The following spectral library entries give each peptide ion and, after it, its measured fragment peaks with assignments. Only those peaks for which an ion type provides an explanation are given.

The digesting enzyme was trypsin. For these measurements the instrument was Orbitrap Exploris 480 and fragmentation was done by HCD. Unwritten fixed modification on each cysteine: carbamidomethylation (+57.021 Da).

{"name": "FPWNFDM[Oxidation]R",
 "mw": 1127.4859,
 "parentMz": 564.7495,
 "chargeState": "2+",
 "mz": [112.087, 120.081, 158.092, 159.092, 175.119, 217.133, 245.128, 256.144, 258.156, 284.139, 301.129, 322.154, 373.183, 398.182, 431.207, 434.175, 437.182, 442.689, 459.217, 482.210, 482.703, 491.216, 517.257, 520.251, 528.223, 532.751, 545.251, 556.238, 584.249, 634.294, 660.278, 681.265, 698.292, 790.319, 807.344, 820.373, 866.363, 867.345, 884.371, 917.426, 981.423],
 "abundance": [18, 736, 21, 454, 127, 497, 304, 324, 460, 378, 46, 542, 51, 96, 64, 89, 73, 77, 498, 38, 62, 1000, 19, 112, 29, 173, 53, 31, 199, 495, 166, 40, 696, 24, 114, 783, 17, 35, 778, 164, 132],
 "ann": ["Imm-R-NH3", "Imm-F", "y(1)-NH3", "Imm-W", "y(1)", "a(2)", "b(2)", "int(PW-CO)", "y(2)-CH4SO", "int(PW)", "int(WN)", "y(2)", "y(3)-CH4SO", "int(PWN)", "b(3)", "y(6)-NH3++", "y(3)", "y(6)++", "y(7)-CH4SO++", "y(7)-H2O++", "y(7)-NH3++", "y(7)++", "a(4)", "y(4)-CH4SO", "b(4)-NH3", "precursor-CH4SO++", "b(4)", "precursor-NH3++", "y(4)", "y(5)-CH4SO", "int(PWNFD)", "y(5)-NH3", "y(5)", "b(6)-NH3", "b(6)", "y(6)-CH4SO", "y(6)-H2O", "y(6)-NH3", "y(6)", "y(7)-CH4SO", "y(7)"]}
P(correct): 0.99